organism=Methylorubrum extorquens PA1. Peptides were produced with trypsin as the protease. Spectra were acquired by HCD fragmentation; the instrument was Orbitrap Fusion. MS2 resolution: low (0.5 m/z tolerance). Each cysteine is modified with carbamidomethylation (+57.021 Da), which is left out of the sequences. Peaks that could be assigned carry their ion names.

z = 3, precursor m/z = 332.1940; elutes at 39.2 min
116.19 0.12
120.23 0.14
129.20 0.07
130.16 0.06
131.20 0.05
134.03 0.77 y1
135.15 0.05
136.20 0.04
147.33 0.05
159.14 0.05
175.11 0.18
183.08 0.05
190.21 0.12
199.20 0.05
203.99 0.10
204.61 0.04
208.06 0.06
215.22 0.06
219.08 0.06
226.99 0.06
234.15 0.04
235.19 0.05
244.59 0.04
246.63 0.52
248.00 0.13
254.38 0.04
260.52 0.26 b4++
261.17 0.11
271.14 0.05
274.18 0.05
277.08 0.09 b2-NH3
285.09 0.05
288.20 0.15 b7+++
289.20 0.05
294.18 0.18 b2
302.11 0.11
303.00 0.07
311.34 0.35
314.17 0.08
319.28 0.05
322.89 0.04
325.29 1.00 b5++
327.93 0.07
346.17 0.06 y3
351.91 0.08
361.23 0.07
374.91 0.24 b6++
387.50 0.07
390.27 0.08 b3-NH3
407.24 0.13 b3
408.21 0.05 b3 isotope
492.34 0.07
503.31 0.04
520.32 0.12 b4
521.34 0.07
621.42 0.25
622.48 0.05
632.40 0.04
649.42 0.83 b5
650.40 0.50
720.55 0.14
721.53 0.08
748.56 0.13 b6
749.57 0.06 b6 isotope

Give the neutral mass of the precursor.
In daltons, 993.560, from (m/z − 1.00728) × 3.

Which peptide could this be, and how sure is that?
HRIIEVLD (confident)

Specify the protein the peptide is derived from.
DUF1236 domain-containing protein (BK022_06895, A0A1S1P7H2), residues 130 to 137.

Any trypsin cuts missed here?
The missed-cleavage count is 1, with no cut after R2.

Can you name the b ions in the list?
b2, b3, b4, b5, b6 and b7.